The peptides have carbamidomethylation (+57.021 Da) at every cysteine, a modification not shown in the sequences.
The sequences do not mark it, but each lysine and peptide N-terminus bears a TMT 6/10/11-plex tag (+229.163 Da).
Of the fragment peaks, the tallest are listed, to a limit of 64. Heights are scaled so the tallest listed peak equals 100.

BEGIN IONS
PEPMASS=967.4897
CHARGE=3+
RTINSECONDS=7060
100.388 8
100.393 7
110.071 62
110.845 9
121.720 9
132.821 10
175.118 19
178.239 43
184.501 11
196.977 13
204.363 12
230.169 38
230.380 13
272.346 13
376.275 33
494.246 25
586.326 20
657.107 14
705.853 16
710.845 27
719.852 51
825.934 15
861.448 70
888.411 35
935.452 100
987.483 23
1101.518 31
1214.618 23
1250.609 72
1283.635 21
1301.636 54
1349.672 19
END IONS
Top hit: DTPSEEVNLSHIVPYEPGSEDK
Estimated confidence: 90%
Mods: only the fixed ones | Molecular formula: C121[13C]8H200N28[15N]2O45 | Intensity explained: 63% | From protein: MIT domain-containing protein (SPART, A0ABI7ZCJ8) | Neutral mass: 2899.447 Da
Peak annotations: y1 at 376.275, y6 at 861.448, y9 at 1250.609, y10 at 1349.672, b6 at 888.411, b7 at 987.483, b8 at 1101.518, b9 at 1214.618, b10 at 1301.636, b11++ at 719.852, b13++ at 825.934, b10-H2O at 1283.635, b11-H2O++ at 710.845, imm(H) at 110.071, whole tag at 230.169

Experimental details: Source species: Felis catus. Experimental condition: material: kidney cortex. Peptides were generated by digestion with trypsin. Instrument = Orbitrap Fusion Lumos.